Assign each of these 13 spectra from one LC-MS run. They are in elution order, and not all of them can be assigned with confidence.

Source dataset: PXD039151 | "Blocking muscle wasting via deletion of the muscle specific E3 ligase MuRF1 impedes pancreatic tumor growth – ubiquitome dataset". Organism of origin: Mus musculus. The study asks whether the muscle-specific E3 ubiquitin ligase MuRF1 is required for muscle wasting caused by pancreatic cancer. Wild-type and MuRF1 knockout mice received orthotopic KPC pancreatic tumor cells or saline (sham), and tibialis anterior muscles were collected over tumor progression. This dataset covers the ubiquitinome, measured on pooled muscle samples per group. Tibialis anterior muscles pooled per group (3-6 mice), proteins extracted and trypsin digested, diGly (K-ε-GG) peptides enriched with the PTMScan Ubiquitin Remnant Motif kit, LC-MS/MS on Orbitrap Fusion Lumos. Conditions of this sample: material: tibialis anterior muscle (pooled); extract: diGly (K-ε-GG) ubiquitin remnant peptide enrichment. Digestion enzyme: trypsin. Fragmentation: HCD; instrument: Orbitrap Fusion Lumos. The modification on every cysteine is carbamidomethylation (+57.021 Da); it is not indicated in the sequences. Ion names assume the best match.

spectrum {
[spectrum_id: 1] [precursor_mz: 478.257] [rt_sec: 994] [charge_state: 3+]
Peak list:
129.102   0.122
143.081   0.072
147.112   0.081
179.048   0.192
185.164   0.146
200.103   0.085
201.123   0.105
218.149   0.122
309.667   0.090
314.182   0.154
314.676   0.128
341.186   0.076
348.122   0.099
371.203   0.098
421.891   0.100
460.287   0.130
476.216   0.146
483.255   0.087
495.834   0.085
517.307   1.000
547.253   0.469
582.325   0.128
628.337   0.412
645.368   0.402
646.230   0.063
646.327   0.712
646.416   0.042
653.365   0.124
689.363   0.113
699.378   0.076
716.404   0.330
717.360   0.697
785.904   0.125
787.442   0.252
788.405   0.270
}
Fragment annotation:
| m/z | ion |
|---|---|
| 147.112 | y1 |
| 218.149 | y2 |
| 460.287 | y3 |
| 517.307 | y4 |
| 645.368 | y5 |
| 716.404 | y6 |
| 787.442 | y7 |
| 476.216 | b4 |
| 547.253 | b5 |
| 646.327 | b6 |
| 717.360 | b7 |
| 788.405 | b8 |
| 129.102 | y1-H2O |
| 201.123 | y2-NH3 |
| 628.337 | y5-NH3 |
| 314.676 | y5-NH3++ |
| 699.378 | y6-NH3 |
| 483.255 | b5-CH4SO |
| 582.325 | b6-CH4SO |
| 653.365 | b7-CH4SO |
| 689.363 | a7 |
| 143.081 | internal AA |
| 200.103 | internal AQ |
| 314.182 | internal K[+114.0429]A |
| 348.122 | internal AM[+15.9949]E |
| 371.203 | internal GK[+114.0429]A |
Candidates:
1. KAM[+15.9949]EAVAAQGK[+114.0429]AK, 99%
Chemical formula: C59H105N19O20S

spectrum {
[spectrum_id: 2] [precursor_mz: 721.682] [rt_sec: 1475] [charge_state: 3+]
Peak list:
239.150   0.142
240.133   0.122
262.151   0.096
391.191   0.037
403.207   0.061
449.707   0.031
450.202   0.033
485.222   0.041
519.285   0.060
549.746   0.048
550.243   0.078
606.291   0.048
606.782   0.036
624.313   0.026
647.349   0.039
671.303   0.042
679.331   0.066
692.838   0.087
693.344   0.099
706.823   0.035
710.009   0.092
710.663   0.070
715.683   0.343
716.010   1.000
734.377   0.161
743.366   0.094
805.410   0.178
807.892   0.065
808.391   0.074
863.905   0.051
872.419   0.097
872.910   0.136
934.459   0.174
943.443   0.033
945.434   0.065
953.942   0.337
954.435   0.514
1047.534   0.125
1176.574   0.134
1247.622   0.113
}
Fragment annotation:
| m/z | ion |
|---|---|
| 262.151 | y2 |
| 391.191 | y3 |
| 519.285 | y4 |
| 647.349 | y5 |
| 734.377 | y6 |
| 805.410 | y7 |
| 403.207 | y7++ |
| 934.459 | y8 |
| 1047.534 | y9 |
| 1176.574 | y10 |
| 1247.622 | y11 |
| 624.313 | y11++ |
| 692.838 | y12++ |
| 743.366 | y13++ |
| 807.892 | y14++ |
| 872.419 | y15++ |
| 953.942 | y16++ |
| 863.905 | y15-NH3++ |
| 945.434 | y16-NH3++ |
| 239.150 | b2-H2O |
| 240.133 | b2-NH3 |
| 449.707 | b7-H2O++ |
| 450.202 | b7-NH3++ |
| 485.222 | b8-H2O++ |
| 549.746 | b9-H2O++ |
| 550.243 | b9-NH3++ |
| 606.291 | b10-H2O++ |
| 606.782 | b10-NH3++ |
| 671.303 | b11-NH3++ |
| 706.823 | b12-NH3++ |
| 715.683 | precursor-H2O+++ |
| 716.010 | precursor-NH3+++ |
| 693.344 | y12++ M+1 |
| 808.391 | y14++ M+1 |
| 954.435 | y16++ M+1 |
Candidates:
1. QKYEETHAELEASQKESR, 99%
Chemical formula: C90H143N27O35

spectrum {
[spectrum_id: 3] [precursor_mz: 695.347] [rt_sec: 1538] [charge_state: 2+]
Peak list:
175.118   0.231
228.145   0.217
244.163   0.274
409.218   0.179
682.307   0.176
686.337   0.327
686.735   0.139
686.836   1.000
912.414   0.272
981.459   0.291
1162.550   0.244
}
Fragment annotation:
| m/z | ion |
|---|---|
| 175.118 | y1 |
| 409.218 | y3 |
| 682.307 | y6 |
| 912.414 | y8 |
| 1162.550 | y10 |
| 228.145 | b2 |
| 981.459 | b9 |
| 686.337 | precursor-H2O++ |
| 686.836 | precursor-NH3++ |
Candidates:
1. ARLHTESGEFSR, 90%
Chemical formula: C58H92N20O20

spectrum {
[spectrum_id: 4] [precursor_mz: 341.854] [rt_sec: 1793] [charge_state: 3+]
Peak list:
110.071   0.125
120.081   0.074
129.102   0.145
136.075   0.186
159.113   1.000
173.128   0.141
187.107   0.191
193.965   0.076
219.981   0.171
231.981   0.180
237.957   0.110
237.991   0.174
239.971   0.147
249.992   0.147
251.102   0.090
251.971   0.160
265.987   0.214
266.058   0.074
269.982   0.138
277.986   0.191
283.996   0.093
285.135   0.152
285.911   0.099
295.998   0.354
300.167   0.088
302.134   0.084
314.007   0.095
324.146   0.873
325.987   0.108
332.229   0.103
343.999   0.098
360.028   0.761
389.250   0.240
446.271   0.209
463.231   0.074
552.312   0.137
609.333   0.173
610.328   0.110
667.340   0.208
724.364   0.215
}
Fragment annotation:
| m/z | ion |
|---|---|
| 389.250 | y2 |
| 446.271 | y3 |
| 609.333 | y4 |
| 724.364 | y5 |
| 129.102 | y1-H2O |
| 173.128 | a2 |
| 136.075 | Imm-Y |
Candidates:
1. LSVDYGK[+114.0429]K, 90%
Chemical formula: C45H74N12O15

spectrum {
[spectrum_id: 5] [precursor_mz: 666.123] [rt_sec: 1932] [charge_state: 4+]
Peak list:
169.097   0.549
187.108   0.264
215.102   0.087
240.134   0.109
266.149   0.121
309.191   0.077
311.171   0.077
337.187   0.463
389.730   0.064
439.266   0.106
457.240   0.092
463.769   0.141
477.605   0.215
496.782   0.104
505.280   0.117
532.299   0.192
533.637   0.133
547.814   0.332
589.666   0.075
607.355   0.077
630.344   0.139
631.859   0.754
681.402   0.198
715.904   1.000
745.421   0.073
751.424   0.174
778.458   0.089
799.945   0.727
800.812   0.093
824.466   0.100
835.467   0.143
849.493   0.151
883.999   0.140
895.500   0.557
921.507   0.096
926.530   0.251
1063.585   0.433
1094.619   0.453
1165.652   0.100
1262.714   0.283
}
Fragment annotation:
| m/z | ion |
|---|---|
| 630.344 | y5 |
| 926.530 | y8 |
| 463.769 | y8++ |
| 1094.619 | y10 |
| 547.814 | y10++ |
| 1165.652 | y11 |
| 1262.714 | y12 |
| 631.859 | y12++ |
| 715.904 | y14++ |
| 477.605 | y14+++ |
| 751.424 | y15++ |
| 799.945 | y16++ |
| 533.637 | y16+++ |
| 835.467 | y17++ |
| 883.999 | y18++ |
| 589.666 | y18+++ |
| 849.493 | y25+++ |
| 215.102 | b2 |
| 457.240 | b3 |
| 824.466 | b7 |
| 895.500 | b8 |
| 496.782 | b9++ |
| 1063.585 | b10 |
| 532.299 | b10++ |
| 187.108 | a2 |
| 169.097 | internal PA |
| 240.134 | internal PAA |
| 266.149 | internal PAP |
| 311.171 | internal PAAA |
| 337.187 | internal APAP |
| 505.280 | internal PAPAPA |
Candidates:
1. DVK[+114.0429]KPAAAPAPAPAPAPAPAKPKEEK, 90%
2. DVKK[+114.0429]PAAAPAPAPAPAPAPAKPKEEK, 10%
The peaks do not settle the modification site.
Chemical formula: C120H197N33O35

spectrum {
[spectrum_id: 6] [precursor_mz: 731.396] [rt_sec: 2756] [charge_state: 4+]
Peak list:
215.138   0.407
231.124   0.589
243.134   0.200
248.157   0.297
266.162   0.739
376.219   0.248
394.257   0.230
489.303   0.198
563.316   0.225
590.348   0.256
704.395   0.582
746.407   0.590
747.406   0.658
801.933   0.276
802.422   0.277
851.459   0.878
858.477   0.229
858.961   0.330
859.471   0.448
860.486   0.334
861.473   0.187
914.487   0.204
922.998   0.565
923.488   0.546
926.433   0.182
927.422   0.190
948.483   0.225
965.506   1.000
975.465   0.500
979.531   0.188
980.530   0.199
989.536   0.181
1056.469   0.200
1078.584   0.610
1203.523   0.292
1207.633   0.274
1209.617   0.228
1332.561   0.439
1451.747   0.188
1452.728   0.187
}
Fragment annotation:
| m/z | ion |
|---|---|
| 248.157 | y2 |
| 376.219 | y3 |
| 489.303 | y4 |
| 590.348 | y5 |
| 704.395 | y6 |
| 851.459 | y7 |
| 965.506 | y8 |
| 1078.584 | y9 |
| 1207.633 | y10 |
| 266.162 | b2 |
| 394.257 | b3 |
| 801.933 | b12++ |
| 858.477 | b13++ |
| 922.998 | b14++ |
| 979.531 | b15++ |
| 948.483 | y8-NH3 |
| 914.487 | b14-NH3++ |
| 215.138 | internal TL |
| 243.134 | internal LE |
Candidates:
1. KHKPPKVQEK[+114.0429]CQLEINFNTLQTK, 60%
2. KHKPPK[+114.0429]VQEKCQLEINFNTLQTK, 35%
The peaks do not settle the modification site.

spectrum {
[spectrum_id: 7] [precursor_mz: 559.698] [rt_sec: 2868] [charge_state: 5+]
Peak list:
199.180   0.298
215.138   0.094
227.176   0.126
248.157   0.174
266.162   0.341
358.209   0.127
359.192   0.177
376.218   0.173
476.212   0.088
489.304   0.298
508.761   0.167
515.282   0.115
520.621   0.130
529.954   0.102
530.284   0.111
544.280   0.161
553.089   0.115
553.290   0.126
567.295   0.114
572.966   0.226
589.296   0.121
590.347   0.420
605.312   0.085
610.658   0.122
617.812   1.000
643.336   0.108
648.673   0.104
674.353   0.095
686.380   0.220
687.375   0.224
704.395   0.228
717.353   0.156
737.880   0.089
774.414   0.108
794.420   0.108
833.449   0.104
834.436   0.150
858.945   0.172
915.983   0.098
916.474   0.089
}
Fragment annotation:
| m/z | ion |
|---|---|
| 248.157 | y2 |
| 376.218 | y3 |
| 489.304 | y4 |
| 590.347 | y5 |
| 704.395 | y6 |
| 266.162 | b2 |
| 737.880 | b11++ |
| 794.420 | b12++ |
| 529.954 | b12+++ |
| 858.945 | b13++ |
| 572.966 | b13+++ |
| 610.658 | b14+++ |
| 648.673 | b15+++ |
| 358.209 | y3-H2O |
| 359.192 | y3-NH3 |
| 686.380 | y6-H2O |
| 687.375 | y6-NH3 |
| 833.449 | y7-H2O |
| 834.436 | y7-NH3 |
| 215.138 | internal TL |
| 530.284 | b12+++ M+1 |
Candidates:
1. HKPPKVQEK[+114.0429]CQLEINFNTLQTK, 55%
2. HKPPK[+114.0429]VQEKCQLEINFNTLQTK, 40%
The peaks do not settle the modification site.

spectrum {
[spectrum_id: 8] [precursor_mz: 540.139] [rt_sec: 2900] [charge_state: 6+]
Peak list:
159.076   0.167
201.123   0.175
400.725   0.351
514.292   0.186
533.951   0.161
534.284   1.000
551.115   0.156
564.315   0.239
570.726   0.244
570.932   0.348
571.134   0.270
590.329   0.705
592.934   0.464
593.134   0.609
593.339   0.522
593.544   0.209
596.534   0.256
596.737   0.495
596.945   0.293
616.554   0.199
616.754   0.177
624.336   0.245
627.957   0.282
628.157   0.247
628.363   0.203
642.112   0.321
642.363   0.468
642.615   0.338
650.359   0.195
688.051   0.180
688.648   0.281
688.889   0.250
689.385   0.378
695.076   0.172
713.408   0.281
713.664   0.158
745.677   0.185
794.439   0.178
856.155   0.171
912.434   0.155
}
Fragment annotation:
| m/z | ion |
|---|---|
| 564.315 | y6 |
| 400.725 | y8++ |
| 514.292 | y16+++ |
| 628.363 | y19+++ |
| 695.076 | y21+++ |
| 159.076 | b2 |
| 201.123 | y2-NH3 |
Candidates:
1. TGVEVGKPTHFTVLTKGAGKAKLDVHFAGAAK, 60%

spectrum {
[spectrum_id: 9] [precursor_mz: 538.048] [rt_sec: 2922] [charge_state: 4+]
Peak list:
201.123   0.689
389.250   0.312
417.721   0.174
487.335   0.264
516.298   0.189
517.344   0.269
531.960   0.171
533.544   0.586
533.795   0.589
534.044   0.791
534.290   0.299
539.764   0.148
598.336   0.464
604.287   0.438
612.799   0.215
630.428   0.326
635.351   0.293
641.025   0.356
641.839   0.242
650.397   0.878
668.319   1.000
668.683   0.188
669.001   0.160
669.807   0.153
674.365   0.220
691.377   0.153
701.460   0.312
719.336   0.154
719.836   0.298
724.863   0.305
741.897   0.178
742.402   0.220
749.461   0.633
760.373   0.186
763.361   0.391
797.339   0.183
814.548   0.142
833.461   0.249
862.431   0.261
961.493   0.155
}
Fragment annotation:
| m/z | ion |
|---|---|
| 389.250 | y4 |
| 517.344 | y5 |
| 630.428 | y6 |
| 701.460 | y7 |
| 814.548 | y8 |
| 598.336 | y16+++ |
| 641.025 | y17+++ |
| 539.764 | b9++ |
| 604.287 | b10++ |
| 668.319 | b11++ |
| 724.863 | b12++ |
| 760.373 | b13++ |
| 201.123 | a2 |
| 533.544 | precursor-H2O++++ |
| 533.795 | precursor-NH3++++ |
| 534.044 | precursor-NH3++++ M+1 |
| 534.290 | precursor-NH3++++ M+2 |
Candidates:
1. DLQHRLDEAEQLALKGGKK, 50%
2. DLQHRLDEAEQIALKGGKK, 50%
The I/L forms fit the peaks equally well.

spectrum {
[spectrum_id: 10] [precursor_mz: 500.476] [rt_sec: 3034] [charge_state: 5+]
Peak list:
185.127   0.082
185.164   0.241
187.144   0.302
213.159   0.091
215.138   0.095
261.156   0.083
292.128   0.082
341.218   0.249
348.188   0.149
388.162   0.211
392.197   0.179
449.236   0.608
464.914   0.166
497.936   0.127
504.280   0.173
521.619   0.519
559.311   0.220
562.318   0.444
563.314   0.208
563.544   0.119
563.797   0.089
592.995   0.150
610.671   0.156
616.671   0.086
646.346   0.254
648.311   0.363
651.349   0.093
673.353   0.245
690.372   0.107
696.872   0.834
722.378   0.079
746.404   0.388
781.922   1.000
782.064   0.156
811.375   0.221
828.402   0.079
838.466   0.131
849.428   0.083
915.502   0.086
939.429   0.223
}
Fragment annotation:
| m/z | ion |
|---|---|
| 849.428 | y8 |
| 646.346 | y12++ |
| 696.872 | y13++ |
| 464.914 | y13+++ |
| 746.404 | y14++ |
| 497.936 | y14+++ |
| 781.922 | y15++ |
| 521.619 | y15+++ |
| 838.466 | y16++ |
| 559.311 | y16+++ |
| 592.995 | y17+++ |
| 616.671 | y18+++ |
| 213.159 | b2 |
| 341.218 | b3 |
| 504.280 | b4 |
| 651.349 | b5 |
| 722.378 | b6 |
| 915.502 | y18-H2O++ |
| 185.164 | a2 |
| 185.127 | internal IA |
| 187.144 | internal TI-CO |
| 215.138 | internal TI |
| 292.128 | internal QY |
Candidates:
1. VIQYFATIAVTGEKKKEEATSGK, 99%
Chemical formula: C112H184N28O36
Looks chimeric with: SYHIFYQITSNK (3+, m/z 500.92): y2 261.156, y3 348.188, b3 388.162, y4 449.236, y5 562.318, b5 648.311, y6 690.372, b6 811.375, b7 939.429

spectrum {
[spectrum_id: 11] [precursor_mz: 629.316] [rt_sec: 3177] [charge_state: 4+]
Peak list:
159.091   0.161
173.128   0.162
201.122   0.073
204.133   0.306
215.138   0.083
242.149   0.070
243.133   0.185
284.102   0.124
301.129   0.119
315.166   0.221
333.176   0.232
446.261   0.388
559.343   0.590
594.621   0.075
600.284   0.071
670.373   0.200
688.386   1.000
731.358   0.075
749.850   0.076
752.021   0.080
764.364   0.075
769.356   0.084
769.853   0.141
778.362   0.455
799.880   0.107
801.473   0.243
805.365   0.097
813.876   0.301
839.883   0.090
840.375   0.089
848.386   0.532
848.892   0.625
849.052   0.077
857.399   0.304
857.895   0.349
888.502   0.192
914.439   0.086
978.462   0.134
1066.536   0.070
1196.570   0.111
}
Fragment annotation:
| m/z | ion |
|---|---|
| 204.133 | y2 |
| 333.176 | y3 |
| 446.261 | y4 |
| 559.343 | y5 |
| 688.386 | y6 |
| 801.473 | y7 |
| 888.502 | y8 |
| 301.129 | b2 |
| 1196.570 | b10 |
| 749.850 | b14++ |
| 778.362 | b15++ |
| 813.876 | b16++ |
| 857.399 | b17++ |
| 978.462 | b19++ |
| 315.166 | y3-H2O |
| 670.373 | y6-H2O |
| 284.102 | b2-NH3 |
| 769.356 | b15-H2O++ |
| 769.853 | b15-NH3++ |
| 805.365 | b16-NH3++ |
| 848.386 | b17-H2O++ |
| 848.892 | b17-NH3++ |
| 173.128 | internal SL-CO |
| 201.122 | internal SL |
| 215.138 | internal LE-CO |
| 243.133 | internal LE |
| 159.091 | Imm-W |
| 857.895 | b17++ M+1 |
Candidates:
1. WNTEDKVSHVSTGGGASLELLEGK, 90%
Chemical formula: C108H172N30O39

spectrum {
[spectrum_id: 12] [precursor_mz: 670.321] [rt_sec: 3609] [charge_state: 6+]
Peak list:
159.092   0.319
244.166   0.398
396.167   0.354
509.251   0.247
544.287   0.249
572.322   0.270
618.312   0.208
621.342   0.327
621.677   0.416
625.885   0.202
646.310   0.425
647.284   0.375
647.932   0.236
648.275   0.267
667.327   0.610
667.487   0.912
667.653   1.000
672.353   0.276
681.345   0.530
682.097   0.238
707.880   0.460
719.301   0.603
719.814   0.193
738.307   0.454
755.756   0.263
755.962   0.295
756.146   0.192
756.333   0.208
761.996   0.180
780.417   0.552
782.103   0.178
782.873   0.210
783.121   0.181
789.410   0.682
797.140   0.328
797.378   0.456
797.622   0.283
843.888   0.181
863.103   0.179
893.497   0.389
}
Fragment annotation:
| m/z | ion |
|---|---|
| 244.166 | y2 |
| 544.287 | y4 |
| 681.345 | y5 |
| 780.417 | y6 |
| 893.497 | y7 |
| 572.322 | y9++ |
| 672.353 | y11++ |
| 707.880 | y12++ |
| 789.410 | y13++ |
| 621.342 | y16+++ |
| 863.103 | y23+++ |
| 396.167 | b3 |
| 509.251 | b4 |
| 646.310 | b5 |
| 647.932 | b17+++ |
| 719.301 | b19+++ |
| 738.307 | b20+++ |
| 618.312 | a5 |
| 667.327 | precursor-H2O^6 |
| 667.487 | precursor-NH3^6 |
| 159.092 | Imm-W |
| 621.677 | y16+++ M+1 |
| 667.653 | precursor-NH3^6 M+1 |
Candidates:
1. [-17.0265]-QFHLHWGSSDDHGSEHTVDGVKYAAELHLVHWNPK, 90%
Chemical formula: C182H254N52O53

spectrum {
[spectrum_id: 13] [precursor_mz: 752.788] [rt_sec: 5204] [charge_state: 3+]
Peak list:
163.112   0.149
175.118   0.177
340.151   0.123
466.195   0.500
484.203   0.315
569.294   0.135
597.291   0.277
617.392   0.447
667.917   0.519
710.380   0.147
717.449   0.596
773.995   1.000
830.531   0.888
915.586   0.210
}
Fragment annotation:
| m/z | ion |
|---|---|
| 175.118 | y1 |
| 617.392 | y11++ |
| 667.917 | y12++ |
| 717.449 | y13++ |
| 773.995 | y14++ |
| 830.531 | y15++ |
| 915.586 | y17++ |
| 340.151 | b3 |
| 484.203 | b5 |
| 597.291 | b6 |
| 710.380 | b7 |
| 466.195 | b5-H2O |
| 569.294 | a6 |
Candidates:
1. [-17.0265]-QLDSGLLLVTGPLVINRVPLR, 90%
Chemical formula: C103H178N28O28